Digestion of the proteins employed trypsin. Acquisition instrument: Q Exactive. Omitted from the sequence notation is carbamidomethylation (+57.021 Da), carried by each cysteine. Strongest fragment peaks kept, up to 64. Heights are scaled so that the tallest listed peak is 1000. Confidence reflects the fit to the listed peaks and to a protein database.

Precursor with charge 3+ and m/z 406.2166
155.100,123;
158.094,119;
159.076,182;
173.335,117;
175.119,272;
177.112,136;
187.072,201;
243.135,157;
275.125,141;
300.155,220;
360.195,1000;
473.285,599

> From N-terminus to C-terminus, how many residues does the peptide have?
The peptide is 11 residues long.

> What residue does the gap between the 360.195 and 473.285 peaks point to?
Peak-to-peak difference 113.090; matches leucine or isoleucine (L/I), residue mass 113.084.

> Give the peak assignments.
360.195 y3, 473.285 y4, 175.119 y1, 300.155 b3, 187.072 b2, 159.076 a2, 243.135 internal IE, 158.094 y1-NH3

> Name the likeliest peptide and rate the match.
* DALIEAMLANR: 0.99

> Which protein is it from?
SPOR domain-containing protein (PA5037, Q9HUD4), residues 237 to 247.

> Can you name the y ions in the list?
y1, y3 and y4.